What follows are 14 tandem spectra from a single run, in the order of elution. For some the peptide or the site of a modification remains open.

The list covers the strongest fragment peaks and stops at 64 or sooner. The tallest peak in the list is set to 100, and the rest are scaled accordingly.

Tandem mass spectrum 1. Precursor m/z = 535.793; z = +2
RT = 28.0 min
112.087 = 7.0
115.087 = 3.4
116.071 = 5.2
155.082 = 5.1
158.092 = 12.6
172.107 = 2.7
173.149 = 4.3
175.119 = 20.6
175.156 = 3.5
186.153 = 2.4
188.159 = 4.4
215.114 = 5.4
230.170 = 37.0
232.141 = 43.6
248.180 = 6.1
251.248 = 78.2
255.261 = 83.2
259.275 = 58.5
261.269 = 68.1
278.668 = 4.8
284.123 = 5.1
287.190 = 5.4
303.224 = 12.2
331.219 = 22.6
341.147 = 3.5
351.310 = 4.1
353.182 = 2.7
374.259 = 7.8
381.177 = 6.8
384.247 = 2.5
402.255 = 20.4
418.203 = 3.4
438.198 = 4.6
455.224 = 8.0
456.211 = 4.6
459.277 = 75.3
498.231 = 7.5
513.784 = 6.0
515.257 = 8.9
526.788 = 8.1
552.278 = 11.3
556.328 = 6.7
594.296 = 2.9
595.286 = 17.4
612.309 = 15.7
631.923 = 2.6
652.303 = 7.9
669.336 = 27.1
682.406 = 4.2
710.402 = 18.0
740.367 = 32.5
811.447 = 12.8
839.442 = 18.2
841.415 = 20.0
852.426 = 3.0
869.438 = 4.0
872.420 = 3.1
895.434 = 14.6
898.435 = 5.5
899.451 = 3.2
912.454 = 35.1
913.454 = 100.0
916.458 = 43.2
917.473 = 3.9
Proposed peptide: [+229.1629]-TAGPPGEGR 0.99
Cleavages seen: 8 of 8 | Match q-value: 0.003 | Protein: Zinc finger and BTB domain containing 2 (Zbtb2, Q3V3W4) | Protein's organism: Mus musculus
Labelled peaks: 112.087 (immonium R-NH3), 158.092 (y1-NH3), 175.119 (y1), 215.114 (y2-NH3), 230.170 (tag ion), 232.141 (y2), 284.123 (internal PGE), 303.224 (a1), 331.219 (b1), 341.147 (internal PGEG), 374.259 (a2), 381.177 (internal PPGE), 384.247 (b2-H2O), 402.255 (b2), 418.203 (y4), 438.198 (internal PPGEG), 459.277 (b3), 498.231 (y5-NH3), 515.257 (y5), 526.788 (p-H2O^2), 556.328 (b4), 594.296 (y6-H2O), 595.286 (y6-NH3), 612.309 (y6), 652.303 (y7-NH3), 669.336 (y7), 682.406 (a6), 710.402 (b6), 740.367 (y8), 811.447 (a7), 839.442 (b7)

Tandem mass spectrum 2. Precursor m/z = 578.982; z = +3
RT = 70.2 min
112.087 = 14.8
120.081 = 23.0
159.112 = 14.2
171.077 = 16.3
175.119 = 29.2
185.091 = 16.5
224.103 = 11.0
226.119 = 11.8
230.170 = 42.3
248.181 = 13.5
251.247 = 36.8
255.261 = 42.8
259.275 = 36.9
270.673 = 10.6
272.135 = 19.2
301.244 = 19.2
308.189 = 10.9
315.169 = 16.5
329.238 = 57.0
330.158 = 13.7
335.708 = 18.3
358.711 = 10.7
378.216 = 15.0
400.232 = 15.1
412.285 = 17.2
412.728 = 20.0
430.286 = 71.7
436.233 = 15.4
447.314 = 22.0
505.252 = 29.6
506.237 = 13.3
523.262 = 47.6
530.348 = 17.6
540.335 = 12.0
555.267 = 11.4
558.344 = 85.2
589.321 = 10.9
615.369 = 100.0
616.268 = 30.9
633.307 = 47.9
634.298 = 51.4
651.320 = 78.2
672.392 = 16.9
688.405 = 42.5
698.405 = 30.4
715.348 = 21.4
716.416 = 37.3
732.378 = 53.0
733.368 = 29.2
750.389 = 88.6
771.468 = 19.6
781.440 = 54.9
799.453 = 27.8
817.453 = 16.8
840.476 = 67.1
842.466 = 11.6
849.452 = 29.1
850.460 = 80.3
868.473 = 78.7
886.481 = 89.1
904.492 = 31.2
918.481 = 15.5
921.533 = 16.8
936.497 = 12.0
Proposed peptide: [+229.1629]-VTQGTT[-18.0106]SVVQSFNR 0.85 / other 0.15
Cleavages seen: 12 of 13
Labelled peaks: 112.087 (immonium R-NH3), 120.081 (immonium F), 171.077 (internal T[-18.0106]S), 175.119 (y1), 185.091 (internal TT[-18.0106]), 230.170 (tag ion), 272.135 (y2-NH3), 301.244 (a1), 329.238 (b1), 430.286 (b2), 436.233 (y3), 505.252 (y4-H2O), 506.237 (y4-NH3), 523.262 (y4), 530.348 (a3), 540.335 (b3-H2O), 558.344 (b3), 615.369 (b4), 633.307 (y5-H2O), 634.298 (y5-NH3), 651.320 (y5), 698.405 (b5-H2O), 716.416 (b5), 732.378 (y6-H2O), 733.368 (y6-NH3), 750.389 (y6), 781.440 (b6-H2O), 799.453 (b6), 849.452 (y7), 868.473 (b7-H2O), 886.481 (b7), 918.481 (y8-H2O), 936.497 (y8)

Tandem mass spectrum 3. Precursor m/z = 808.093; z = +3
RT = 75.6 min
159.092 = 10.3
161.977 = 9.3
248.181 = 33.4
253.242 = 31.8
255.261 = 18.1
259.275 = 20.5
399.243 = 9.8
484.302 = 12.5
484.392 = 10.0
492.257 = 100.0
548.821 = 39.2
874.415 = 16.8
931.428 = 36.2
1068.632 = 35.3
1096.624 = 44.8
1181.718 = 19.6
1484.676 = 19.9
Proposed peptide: [+229.1629]-RGLP[+15.9949]GALGEIGPQGPP[+15.9949]GDP[+15.9949]GFR 0.35 / other 0.65
Labelled peaks: 399.243 (b6^2), 484.302 (b8^2), 492.257 (y4), 548.821 (b9^2), 874.415 (y8), 931.428 (y9), 1068.632 (a9), 1096.624 (b9)

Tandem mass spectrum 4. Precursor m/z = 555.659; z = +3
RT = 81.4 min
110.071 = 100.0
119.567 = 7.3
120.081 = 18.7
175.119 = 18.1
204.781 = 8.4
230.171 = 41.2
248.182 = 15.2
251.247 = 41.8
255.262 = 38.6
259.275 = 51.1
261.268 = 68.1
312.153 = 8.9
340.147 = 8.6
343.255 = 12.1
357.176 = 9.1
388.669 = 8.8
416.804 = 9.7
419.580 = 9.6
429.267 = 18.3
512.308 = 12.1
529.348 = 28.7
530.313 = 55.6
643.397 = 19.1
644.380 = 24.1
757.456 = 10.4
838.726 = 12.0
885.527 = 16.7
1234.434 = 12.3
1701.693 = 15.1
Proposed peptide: [+229.1629]-QATLHQLN[+0.9840]QILR 0.95
Cleavages seen: 8 of 11 | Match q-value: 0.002 | Protein: Mediator of RNA polymerase II transcription subunit 14 (Med14, A2ABV5) | Protein's organism: Mus musculus
Labelled peaks: 110.071 (immonium H), 175.119 (y1), 230.171 (tag ion), 357.176 (internal QLN[+0.9840]), 429.267 (b2), 512.308 (b3-H2O), 529.348 (y4), 530.313 (b3), 643.397 (b4), 644.380 (y5), 757.456 (y6), 885.527 (y7)

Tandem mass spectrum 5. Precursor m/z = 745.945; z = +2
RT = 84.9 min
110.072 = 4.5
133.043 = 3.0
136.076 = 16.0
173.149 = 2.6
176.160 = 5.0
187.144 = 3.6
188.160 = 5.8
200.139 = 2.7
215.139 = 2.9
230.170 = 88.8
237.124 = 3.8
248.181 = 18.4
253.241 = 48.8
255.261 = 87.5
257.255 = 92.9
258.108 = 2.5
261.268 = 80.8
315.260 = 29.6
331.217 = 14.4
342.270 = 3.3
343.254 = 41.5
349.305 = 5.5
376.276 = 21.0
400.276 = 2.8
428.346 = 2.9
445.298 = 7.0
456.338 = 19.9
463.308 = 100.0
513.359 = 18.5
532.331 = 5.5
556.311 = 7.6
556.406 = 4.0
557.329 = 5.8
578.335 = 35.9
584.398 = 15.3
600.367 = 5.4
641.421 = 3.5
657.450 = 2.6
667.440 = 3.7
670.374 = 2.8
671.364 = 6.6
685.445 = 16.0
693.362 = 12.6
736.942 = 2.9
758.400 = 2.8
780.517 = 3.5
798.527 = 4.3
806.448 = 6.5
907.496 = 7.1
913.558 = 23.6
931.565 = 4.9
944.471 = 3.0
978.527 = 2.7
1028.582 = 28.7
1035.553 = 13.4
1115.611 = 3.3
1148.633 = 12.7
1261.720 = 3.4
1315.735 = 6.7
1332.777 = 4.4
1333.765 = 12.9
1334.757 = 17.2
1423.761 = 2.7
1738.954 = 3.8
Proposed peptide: [+229.1629]-ILGATIDN[+0.9840]SK[+229.1629] 0.99
Cleavages seen: 9 of 9 | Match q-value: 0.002 | Protein: Keratin, type I cytoskeletal 19 (Krt19, P19001) | Protein's organism: Mus musculus
Labelled peaks: 187.144 (internal TI-CO), 215.139 (internal TI), 230.170 (tag ion), 315.260 (a1), 343.254 (b1), 376.276 (y1), 428.346 (a2), 445.298 (y2-H2O), 456.338 (b2), 463.308 (y2), 513.359 (b3), 556.406 (a4), 578.335 (y3), 584.398 (b4), 657.450 (a5), 667.440 (b5-H2O), 685.445 (b5), 693.362 (y4), 736.942 (p-H2O^2), 780.517 (b6-H2O), 798.527 (b6), 806.448 (y5), 907.496 (y6), 913.558 (b7), 978.527 (y7), 1028.582 (b8), 1035.553 (y8), 1115.611 (b9), 1148.633 (y9)

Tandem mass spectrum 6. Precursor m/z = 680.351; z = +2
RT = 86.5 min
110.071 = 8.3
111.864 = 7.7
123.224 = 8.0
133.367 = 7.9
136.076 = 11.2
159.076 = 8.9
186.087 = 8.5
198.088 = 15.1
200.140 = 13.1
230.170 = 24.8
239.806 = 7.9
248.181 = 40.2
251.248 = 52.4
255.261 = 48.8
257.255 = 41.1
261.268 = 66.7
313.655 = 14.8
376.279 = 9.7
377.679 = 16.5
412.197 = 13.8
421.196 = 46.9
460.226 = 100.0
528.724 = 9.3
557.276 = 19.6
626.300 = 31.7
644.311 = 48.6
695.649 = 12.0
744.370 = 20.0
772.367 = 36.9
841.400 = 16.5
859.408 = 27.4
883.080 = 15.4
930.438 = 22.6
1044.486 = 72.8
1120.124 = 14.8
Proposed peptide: [+229.1629]-DDPSQSANLLA 0.99
Cleavages seen: 7 of 10 | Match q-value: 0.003 | Protein: Immunoglobulin G-binding protein A (spa, P38507) | Protein's organism: Staphylococcus aureus
Labelled peaks: 159.076 (internal SA), 186.087 (internal AN), 230.170 (tag ion), 460.226 (b2), 557.276 (b3), 626.300 (b4-H2O), 644.311 (b4), 744.370 (a5), 772.367 (b5), 841.400 (b6-H2O), 859.408 (b6), 930.438 (b7), 1044.486 (b8)

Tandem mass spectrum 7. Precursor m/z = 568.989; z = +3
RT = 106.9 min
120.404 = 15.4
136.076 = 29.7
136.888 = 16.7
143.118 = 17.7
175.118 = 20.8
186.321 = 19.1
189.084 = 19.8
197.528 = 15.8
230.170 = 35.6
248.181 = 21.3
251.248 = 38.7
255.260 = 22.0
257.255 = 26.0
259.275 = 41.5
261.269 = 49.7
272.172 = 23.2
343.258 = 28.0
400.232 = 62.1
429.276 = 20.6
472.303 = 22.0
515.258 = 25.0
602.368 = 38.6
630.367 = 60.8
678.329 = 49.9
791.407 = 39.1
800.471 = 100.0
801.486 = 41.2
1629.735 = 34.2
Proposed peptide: [+229.1629]-IEGTLGILYDQPR via the M+1 peak 0.99
Cleavages seen: 10 of 12 | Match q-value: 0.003 | Protein: Mediator of RNA polymerase II transcription subunit 12 (Med12, A2AGH6) | Protein's organism: Mus musculus
Labelled peaks: 136.076 (immonium Y), 175.118 (y1), 230.170 (tag ion), 272.172 (y2), 343.258 (b1), 400.232 (y3), 472.303 (b2), 515.258 (y4), 630.367 (b4), 678.329 (y5), 791.407 (y6), 800.471 (b6)

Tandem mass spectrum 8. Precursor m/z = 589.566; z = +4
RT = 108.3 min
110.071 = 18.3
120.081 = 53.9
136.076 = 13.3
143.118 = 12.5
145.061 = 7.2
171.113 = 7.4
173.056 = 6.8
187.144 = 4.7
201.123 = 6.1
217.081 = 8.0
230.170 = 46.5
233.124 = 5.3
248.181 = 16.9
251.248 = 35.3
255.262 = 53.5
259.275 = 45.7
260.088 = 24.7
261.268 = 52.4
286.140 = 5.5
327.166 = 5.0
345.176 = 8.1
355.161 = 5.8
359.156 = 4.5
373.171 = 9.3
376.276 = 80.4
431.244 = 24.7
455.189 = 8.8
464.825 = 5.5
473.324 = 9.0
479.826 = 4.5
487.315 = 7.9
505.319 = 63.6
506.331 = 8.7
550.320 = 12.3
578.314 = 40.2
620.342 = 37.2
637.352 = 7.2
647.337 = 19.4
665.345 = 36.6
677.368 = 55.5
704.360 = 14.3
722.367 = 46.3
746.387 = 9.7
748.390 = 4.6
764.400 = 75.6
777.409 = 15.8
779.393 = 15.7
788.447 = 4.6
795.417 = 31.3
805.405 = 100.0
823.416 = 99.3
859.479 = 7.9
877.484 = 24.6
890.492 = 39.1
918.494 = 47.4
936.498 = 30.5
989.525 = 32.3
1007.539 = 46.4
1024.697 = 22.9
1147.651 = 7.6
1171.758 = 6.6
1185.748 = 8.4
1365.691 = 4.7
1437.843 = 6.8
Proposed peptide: [+229.1629]-GGSFSGTLAVSDGLLSGN[+0.9840]EK[+229.1629] 0.99
Cleavages seen: 14 of 19 | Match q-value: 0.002 | Protein: Keratin, type I cytoskeletal 19 (Krt19, P19001) | Protein's organism: Mus musculus
Labelled peaks: 120.081 (immonium F), 143.118 (internal AV-CO), 145.061 (internal GS), 171.113 (internal AV), 173.056 (internal DG), 201.123 (internal LS), 230.170 (tag ion), 260.088 (internal SDG), 286.140 (internal DGL), 359.156 (internal VSDG), 373.171 (internal AVSD), 376.276 (y1), 431.244 (b3), 505.319 (y2), 550.320 (a4), 578.314 (b4), 620.342 (y3), 637.352 (a5), 647.337 (b5-H2O), 665.345 (b5), 677.368 (y4), 704.360 (b6-H2O), 722.367 (b6), 746.387 (y5-H2O), 764.400 (y5), 795.417 (a7), 805.405 (b7-H2O), 823.416 (b7), 859.479 (y6-H2O), 877.484 (y6), 918.494 (b8-H2O), 936.498 (b8), 989.525 (b9-H2O), 1007.539 (b9), 1365.691 (b13)

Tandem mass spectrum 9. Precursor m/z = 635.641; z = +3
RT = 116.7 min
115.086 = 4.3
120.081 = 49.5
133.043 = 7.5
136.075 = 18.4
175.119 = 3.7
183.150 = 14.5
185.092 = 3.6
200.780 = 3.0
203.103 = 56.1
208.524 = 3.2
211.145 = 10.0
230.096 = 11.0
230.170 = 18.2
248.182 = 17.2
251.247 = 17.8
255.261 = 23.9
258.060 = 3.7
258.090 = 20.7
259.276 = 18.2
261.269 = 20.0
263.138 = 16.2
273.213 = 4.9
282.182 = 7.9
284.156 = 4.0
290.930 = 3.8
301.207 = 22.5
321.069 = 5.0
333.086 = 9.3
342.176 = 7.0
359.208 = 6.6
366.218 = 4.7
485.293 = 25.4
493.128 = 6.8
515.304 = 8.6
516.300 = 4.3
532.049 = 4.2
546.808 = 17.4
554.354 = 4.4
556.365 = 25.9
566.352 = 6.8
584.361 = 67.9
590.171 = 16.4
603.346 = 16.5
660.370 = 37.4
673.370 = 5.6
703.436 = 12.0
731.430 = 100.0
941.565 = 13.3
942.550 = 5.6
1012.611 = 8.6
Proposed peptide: [+229.1629]-APSVFPLAPC[+57.0215]C[+57.0215]GDTPS 0.90
Cleavages seen: 7 of 15 | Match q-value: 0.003
Labelled peaks: 120.081 (immonium F), 133.043 (immonium C(cam)), 183.150 (internal PL-CO), 185.092 (y2-H2O), 203.103 (y2), 211.145 (internal PL), 230.096 (internal PC[+57.0215]-CO), 230.170 (tag ion), 258.090 (internal PC[+57.0215]), 273.213 (a1), 282.182 (internal PLA), 301.207 (b1), 321.069 (internal C[+57.0215]C[+57.0215]), 333.086 (internal C[+57.0215]GD), 485.293 (b3), 556.365 (a4), 566.352 (b4-H2O), 584.361 (b4), 590.171 (internal PC[+57.0215]C[+57.0215]GD), 703.436 (a5), 731.430 (b5), 941.565 (b7), 1012.611 (b8)

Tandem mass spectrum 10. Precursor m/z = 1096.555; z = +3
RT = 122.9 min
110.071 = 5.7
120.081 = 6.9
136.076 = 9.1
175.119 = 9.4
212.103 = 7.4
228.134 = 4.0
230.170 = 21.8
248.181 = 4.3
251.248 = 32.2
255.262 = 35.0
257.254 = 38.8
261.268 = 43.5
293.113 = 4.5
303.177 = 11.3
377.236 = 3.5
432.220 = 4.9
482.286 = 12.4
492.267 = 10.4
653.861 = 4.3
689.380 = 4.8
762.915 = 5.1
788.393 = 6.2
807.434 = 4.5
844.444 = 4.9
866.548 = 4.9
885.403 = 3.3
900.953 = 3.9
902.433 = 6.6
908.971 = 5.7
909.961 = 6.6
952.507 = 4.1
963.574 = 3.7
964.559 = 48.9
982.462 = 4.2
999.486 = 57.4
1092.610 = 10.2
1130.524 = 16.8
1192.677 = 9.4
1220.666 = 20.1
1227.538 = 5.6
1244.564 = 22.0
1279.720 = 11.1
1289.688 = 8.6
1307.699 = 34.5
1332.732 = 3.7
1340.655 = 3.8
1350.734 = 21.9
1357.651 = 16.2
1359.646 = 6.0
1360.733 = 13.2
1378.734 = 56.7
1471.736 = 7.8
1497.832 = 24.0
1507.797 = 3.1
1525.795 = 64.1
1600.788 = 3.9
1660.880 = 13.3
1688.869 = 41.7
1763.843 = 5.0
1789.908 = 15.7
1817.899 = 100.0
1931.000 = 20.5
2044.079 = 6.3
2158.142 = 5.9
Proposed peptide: [+229.1629]-FN[+0.9840]K[+229.1629]DQQSAFYEILNMPNLNEEQR 0.55 / [+229.1629]-FNK[+229.1629]DQ[+0.9840]QSAFYEILNMPNLNEEQR 0.40
The fragments leave the site open.
Protein: Immunoglobulin G-binding protein A (spa, P38507) | Protein's organism: Staphylococcus aureus
Labelled peaks under the best match: 120.081 (immonium F), 136.076 (immonium Y), 175.119 (y1), 212.103 (internal PN), 228.134 (internal LN), 230.170 (tag ion), 293.113 (internal YE), 303.177 (y2), 377.236 (b1), 432.220 (y3), 492.267 (b2), 788.393 (y6), 885.403 (y7-NH3), 900.953 (b11-NH3^2), 902.433 (y7), 964.559 (b4), 982.462 (y8-NH3), 999.486 (y8), 1092.610 (b5), 1130.524 (y9), 1192.677 (a6), 1220.666 (b6), 1227.538 (y10-NH3), 1244.564 (y10), 1289.688 (b7-H2O), 1307.699 (b7), 1350.734 (a8), 1357.651 (y11), 1360.733 (b8-H2O), 1378.734 (b8), 1507.797 (b9-H2O), 1525.795 (b9), 1660.880 (a10), 1688.869 (b10), 1789.908 (a11), 1817.899 (b11), 1931.000 (b12), 2044.079 (b13)

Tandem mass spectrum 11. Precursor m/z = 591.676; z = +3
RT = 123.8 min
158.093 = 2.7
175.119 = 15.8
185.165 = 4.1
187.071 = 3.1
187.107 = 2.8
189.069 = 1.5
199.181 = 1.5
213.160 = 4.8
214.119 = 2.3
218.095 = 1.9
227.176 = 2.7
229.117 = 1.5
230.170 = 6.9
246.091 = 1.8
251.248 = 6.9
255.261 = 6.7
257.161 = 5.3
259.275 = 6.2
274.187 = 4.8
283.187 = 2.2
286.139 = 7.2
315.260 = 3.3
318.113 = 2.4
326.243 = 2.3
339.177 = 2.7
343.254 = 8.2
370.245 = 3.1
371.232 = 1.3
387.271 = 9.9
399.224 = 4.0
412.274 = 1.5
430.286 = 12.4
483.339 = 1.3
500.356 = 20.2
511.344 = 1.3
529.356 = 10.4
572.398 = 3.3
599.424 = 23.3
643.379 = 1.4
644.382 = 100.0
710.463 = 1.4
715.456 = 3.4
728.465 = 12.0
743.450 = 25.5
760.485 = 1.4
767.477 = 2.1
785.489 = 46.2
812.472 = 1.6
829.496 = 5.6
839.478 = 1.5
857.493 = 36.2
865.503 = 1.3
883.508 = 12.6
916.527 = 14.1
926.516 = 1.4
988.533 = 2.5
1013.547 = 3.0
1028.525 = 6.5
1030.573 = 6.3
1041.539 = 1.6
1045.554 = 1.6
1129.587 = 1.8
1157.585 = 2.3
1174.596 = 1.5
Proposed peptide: [+229.1629]-LSVDVNMGEVLLVR 0.99
Cleavages seen: 13 of 13 | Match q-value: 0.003 | Protein: Dihydrolipoyllysine-residue acetyltransferase component of pyruvate dehydrogenase complex, mitochondrial (Dlat, Q8BMF4) | Protein's organism: Mus musculus
Labelled peaks: 158.093 (y1-NH3), 175.119 (y1), 185.165 (internal VL-CO), 187.071 (internal GE), 187.107 (internal SV), 189.069 (internal MG), 199.181 (internal LL-CO), 213.160 (internal VL), 214.119 (internal VN), 218.095 (internal NM-CO), 227.176 (internal LL), 229.117 (internal EV), 230.170 (tag ion), 246.091 (internal NM), 257.161 (y2-NH3), 274.187 (y2), 286.139 (internal GEV), 315.260 (a1), 318.113 (internal MGE), 326.243 (internal VLL), 343.254 (b1), 370.245 (y3-NH3), 387.271 (y3), 399.224 (internal GEVL), 412.274 (b2-H2O), 430.286 (b2), 500.356 (y4), 511.344 (b3-H2O), 529.356 (b3), 599.424 (y5), 644.382 (b4), 710.463 (y6-H2O), 715.456 (a5), 728.465 (y6), 743.450 (b5), 767.477 (y7-H2O), 785.489 (y7), 829.496 (a6), 839.478 (b6-H2O), 857.493 (b6), 916.527 (y8), 988.533 (b7), 1013.547 (y9-NH3), 1028.525 (b8-NH3), 1030.573 (y9), 1045.554 (b8), 1174.596 (b9)

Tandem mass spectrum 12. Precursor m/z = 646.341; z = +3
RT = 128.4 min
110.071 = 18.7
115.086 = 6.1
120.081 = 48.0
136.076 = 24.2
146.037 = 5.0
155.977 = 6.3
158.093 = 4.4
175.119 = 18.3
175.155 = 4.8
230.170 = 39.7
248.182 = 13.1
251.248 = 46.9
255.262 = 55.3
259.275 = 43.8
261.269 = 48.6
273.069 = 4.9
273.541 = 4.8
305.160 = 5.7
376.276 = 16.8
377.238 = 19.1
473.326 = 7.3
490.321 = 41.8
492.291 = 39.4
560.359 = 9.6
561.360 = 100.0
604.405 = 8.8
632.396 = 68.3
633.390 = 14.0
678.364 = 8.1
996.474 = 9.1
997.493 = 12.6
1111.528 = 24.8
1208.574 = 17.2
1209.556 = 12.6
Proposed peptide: [+229.1629]-FLAAPPN[+0.9840]GNFADAVFR 0.90 / [+229.1629]-FLAAPPNGN[+0.9840]FADAVFR 0.05
The fragments leave the site open.
Cleavages seen: 10 of 15 | Protein: DnaJ heat shock protein family (Hsp40) member C13 (Dnajc13, D4AFX7) | Protein's organism: Mus musculus
Labelled peaks under the best match: 120.081 (immonium F), 158.093 (y1-NH3), 175.119 (y1), 230.170 (tag ion), 305.160 (y2-NH3), 377.238 (b1), 490.321 (b2), 492.291 (y4), 561.360 (b3), 604.405 (a4), 632.396 (b4), 678.364 (y6), 996.474 (y9), 1111.528 (y10), 1208.574 (y11)

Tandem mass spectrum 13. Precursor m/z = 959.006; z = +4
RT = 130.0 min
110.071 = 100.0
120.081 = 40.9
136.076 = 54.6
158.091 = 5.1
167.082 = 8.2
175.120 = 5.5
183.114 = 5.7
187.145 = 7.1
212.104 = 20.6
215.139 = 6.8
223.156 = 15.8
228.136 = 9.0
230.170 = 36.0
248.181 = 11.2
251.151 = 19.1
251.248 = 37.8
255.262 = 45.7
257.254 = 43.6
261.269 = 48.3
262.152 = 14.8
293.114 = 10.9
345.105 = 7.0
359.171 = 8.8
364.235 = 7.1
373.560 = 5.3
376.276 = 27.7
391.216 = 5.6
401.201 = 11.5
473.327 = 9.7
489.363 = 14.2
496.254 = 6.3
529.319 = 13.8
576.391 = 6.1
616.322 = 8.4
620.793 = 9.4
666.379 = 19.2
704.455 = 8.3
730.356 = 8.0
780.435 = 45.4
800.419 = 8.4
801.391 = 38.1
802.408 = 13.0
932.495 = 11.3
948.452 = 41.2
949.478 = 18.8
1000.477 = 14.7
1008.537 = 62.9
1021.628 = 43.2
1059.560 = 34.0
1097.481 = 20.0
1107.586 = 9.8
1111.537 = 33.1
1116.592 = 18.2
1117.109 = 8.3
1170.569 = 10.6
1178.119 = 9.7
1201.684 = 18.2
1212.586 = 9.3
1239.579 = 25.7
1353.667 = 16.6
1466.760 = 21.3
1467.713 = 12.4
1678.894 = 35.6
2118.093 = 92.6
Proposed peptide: [+229.1629]-EQ[+0.9840]QNAFYEILHLPNLNEEQRNGFIQSLK[+229.1629] via the M+1 peak 0.35 / [+229.1629]-EQ[+0.9840]QNAFYEILHLPNLNEEQRN[+0.9840]GFIQSLK[+229.1629] 0.20 / [+229.1629]-EQQ[+0.9840]NAFYEILHLPNLNEEQRN[+0.9840]GFIQSLK[+229.1629] 0.20 / [+229.1629]-EQQN[+0.9840]AFYEILHLPNLNEEQRN[+0.9840]GFIQSLK[+229.1629] 0.05 / other 0.20
Labelled peaks under the best match: 110.071 (immonium H), 120.081 (immonium F), 136.076 (immonium Y), 230.170 (tag ion), 364.235 (internal ILH), 376.276 (y1), 489.363 (y2), 576.391 (y3), 616.322 (b3), 704.455 (y4), 730.356 (b4), 801.391 (b5), 802.408 (b11^2), 948.452 (b6), 1021.628 (y7), 1111.537 (b7), 1353.667 (b9), 1466.760 (b10)

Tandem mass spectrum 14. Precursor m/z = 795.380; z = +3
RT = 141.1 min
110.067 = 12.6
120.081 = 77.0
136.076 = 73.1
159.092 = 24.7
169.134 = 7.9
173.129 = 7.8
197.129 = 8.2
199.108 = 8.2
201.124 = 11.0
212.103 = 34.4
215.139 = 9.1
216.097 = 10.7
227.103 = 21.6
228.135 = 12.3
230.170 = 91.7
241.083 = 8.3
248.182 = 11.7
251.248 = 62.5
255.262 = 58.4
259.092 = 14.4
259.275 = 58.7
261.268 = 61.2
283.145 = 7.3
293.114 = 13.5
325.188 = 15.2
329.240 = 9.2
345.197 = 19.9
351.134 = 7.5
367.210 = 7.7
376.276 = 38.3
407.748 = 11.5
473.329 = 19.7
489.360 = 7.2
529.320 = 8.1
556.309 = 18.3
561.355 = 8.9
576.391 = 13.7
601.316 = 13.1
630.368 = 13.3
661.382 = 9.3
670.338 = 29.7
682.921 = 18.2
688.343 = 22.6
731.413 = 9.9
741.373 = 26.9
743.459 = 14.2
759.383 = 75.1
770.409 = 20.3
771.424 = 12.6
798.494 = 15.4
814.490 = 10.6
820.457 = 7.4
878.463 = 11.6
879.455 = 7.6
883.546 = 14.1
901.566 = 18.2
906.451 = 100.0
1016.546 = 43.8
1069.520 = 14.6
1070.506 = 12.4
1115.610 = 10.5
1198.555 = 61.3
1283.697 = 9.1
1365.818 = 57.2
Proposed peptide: [+229.1629]-DQQSAFYEILNMPNLNEE 0.90
Cleavages seen: 7 of 17 | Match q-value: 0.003 | Protein: Immunoglobulin G-binding protein A (spa, P38507) | Protein's organism: Staphylococcus aureus
Labelled peaks: 120.081 (immonium F), 136.076 (immonium Y), 230.170 (tag ion), 259.092 (y2-H2O), 325.188 (internal PNL), 345.197 (b1), 601.316 (b3), 670.338 (b4-H2O), 688.343 (b4), 741.373 (b5-H2O), 759.383 (b5), 906.451 (b6), 1069.520 (b7), 1198.555 (b8)

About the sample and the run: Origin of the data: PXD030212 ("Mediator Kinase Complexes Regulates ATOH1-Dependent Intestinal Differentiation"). Origin (species): Mus musculus. The study asks how the Mediator kinases CDK8 and CDK19 control intestinal secretory cell differentiation. Mouse small intestinal organoids lacking both kinases were compared with wild-type organoids by phospho-proteomics, and Mediator and SWI/SNF interactors were identified by immunoprecipitation (MED1, MED12, ARID1A, IgG controls). The one deposited run is a TMT-multiplexed mix of conditions. Experimental condition: material: small intestinal organoids. The enzyme used for digestion was trypsin. The spectra were recorded on Orbitrap Exploris 480.